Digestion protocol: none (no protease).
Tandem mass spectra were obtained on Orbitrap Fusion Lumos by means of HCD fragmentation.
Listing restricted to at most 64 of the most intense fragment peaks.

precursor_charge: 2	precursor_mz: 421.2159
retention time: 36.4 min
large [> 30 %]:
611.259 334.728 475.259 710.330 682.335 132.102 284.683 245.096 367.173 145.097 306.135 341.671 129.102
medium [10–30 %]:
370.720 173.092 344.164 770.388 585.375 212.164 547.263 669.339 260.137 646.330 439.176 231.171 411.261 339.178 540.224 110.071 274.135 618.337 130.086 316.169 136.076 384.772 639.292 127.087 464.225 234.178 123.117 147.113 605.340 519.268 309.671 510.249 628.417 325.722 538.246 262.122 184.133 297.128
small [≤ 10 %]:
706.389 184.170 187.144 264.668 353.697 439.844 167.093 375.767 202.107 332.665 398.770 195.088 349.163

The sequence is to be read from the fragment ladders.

The precursor ion (m/z 421.2159, charge 2+) has a neutral mass of 840.417 Da.

y ladder as read from the C-terminus, with water plus a proton (19.018) as the base:
y1 132.102: +113.084 = L/I
y2 231.171: +99.069 = V
y4 475.259: +244.088 = a gap consistent with D + E, or M(+15.99) + P
y6 669.339: +194.080 = a gap consistent with G + H
y7 770.388: +101.049 = T
From the last y ion up to MH+: 71.04 = A

From the N-terminus, the b series, with one proton (1.007) as its origin:
b2 173.092: +172.085 = a gap consistent with A + T
b4 367.173: +194.081 = a gap consistent with G + H
b5 464.225: +97.052 = P
b6 611.259: +147.034 = M(+15.99)
b7 710.330: +99.071 = V
Mass difference, last b ion to MH+ minus H2O: 113.08 = L/I

What the steps support is AT[194.081]PM(ox)VL; they leave the rest open. Leu and Ile weigh the same, so both are written L.

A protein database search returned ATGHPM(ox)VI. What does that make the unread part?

194.081: GH, 194.080 by calculation
Total: 840.416 Da calculated, 840.417 Da from the precursor.

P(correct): 99%
Marked peaks:
110.071 Imm-H
132.102 y1
145.097 a2
173.092 b2
231.171 y2
297.128 b6-H2O++
306.135 b6++
339.178 a4
344.164 internal-PM(ox)V
349.163 b4-H2O
367.173 b4
411.261 y4-CH4SO
439.176 internal-GHPM(ox)
464.225 b5
475.259 y4
547.263 b6-CH4SO
605.340 y6-CH4SO
611.259 b6
646.330 b7-CH4SO
669.339 y6
682.335 a7
706.389 y7-CH4SO
710.330 b7
770.388 y7